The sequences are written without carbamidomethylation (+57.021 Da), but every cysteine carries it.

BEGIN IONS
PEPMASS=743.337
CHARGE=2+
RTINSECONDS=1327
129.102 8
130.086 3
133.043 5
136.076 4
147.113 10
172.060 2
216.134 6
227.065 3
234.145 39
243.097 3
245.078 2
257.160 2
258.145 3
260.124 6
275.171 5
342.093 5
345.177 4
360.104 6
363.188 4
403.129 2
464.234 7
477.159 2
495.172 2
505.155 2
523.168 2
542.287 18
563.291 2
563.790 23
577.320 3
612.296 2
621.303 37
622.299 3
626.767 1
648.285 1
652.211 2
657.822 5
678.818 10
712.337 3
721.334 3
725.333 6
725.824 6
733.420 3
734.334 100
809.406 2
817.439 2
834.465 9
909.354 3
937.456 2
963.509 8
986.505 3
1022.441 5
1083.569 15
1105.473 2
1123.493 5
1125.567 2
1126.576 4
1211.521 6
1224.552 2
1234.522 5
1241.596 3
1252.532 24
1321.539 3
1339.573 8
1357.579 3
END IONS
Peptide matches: {"EDDYETRITESK": 0.99}
Mods: none | Formula: C61H96N16O27 | Calculated monoisotopic mass: 1484.6631 Da | Matched intensity: 76% | Backbone bonds with an ion: 11 of 11 | Neutral mass: 1484.659 Da | Residues the ladder does not order: none
Annotation:
- y1-H2O, 129.10
- y1-NH3, 130.09
- Imm-Y, 136.08
- y1, 147.11
- y2-H2O, 216.13
- b2-H2O, 227.07
- y2, 234.15
- b2, 245.08
- b3-H2O, 342.09
- y3-H2O, 345.18
- b3, 360.10
- y3, 363.19
- y4, 464.23
- a4, 495.17
- b4-H2O, 505.16
- b4, 523.17
- y9 2+, 563.79
- y5, 577.32
- y10-H2O 2+, 612.30
- y10 2+, 621.30
- b10 2+, 626.77
- b5, 652.21
- y11 2+, 678.82
- y6, 733.42
- p-H2O 2+, 734.33
- y7-NH3, 817.44
- y7, 834.47
- b7, 909.35
- y8, 963.51
- b8, 1022.44
- b9-H2O, 1105.47
- b9, 1123.49
- y9, 1126.58
- b10-H2O, 1234.52
- y10, 1241.60
- b10, 1252.53
- b11, 1339.57

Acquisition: Experimental condition: run type: standard. Fragmented by HCD. The peptides are synthetic standards.